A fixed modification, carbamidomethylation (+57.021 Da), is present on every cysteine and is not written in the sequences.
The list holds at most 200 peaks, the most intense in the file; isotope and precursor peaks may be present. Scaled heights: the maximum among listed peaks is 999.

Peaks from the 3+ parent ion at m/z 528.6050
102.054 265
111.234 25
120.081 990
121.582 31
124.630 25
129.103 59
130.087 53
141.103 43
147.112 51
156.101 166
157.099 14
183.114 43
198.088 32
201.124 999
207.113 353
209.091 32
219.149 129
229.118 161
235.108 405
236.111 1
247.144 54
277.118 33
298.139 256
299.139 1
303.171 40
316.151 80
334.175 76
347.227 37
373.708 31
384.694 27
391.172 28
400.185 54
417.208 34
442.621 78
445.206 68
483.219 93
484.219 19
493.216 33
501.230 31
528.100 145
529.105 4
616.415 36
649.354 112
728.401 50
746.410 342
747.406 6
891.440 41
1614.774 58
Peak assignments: imm(E) (102.054), imm(F) (120.081), y1-H2O (129.103), y1-NH3 (130.087), y1 (147.112), a2 (201.124), int(SF-CO) (207.113), int(FV-CO) (219.149), b2 (229.118), int(SF) (235.108), int(SF)+i (236.111), int(FV) (247.144), int(FE) (277.118), b3-H2O (298.139), b3 (316.151), int(SFV) (334.175), y3 (347.227), y7^2 (373.708), int(PSTN) (400.185), b4-H2O (445.206), int(PSTNT) (501.230), y6 (649.354), y7-H2O (728.401), y7 (746.410), y7+i (747.406)
Potential peptides:
1. DISFVFEPSTNTVK | 0.90
Elemental formula: C72H110N16O24
Theoretical neutral mass: 1582.7879 Da
Backbone bonds with an ion: 6 of 13
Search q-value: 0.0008
Protein match: Lipoprotein (HMPREF9195_01508, A0AA87NQS1)
Residues: 62-75
Neutral mass: 1582.793 Da
Order taken from the database: D1-I2, F4-E7, S9-N11, T12-V13

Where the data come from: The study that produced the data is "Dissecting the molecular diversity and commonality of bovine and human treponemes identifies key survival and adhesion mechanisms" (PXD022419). Sample conditions: material: cell pellet. Digestion was done with trypsin. The data come from Q Exactive.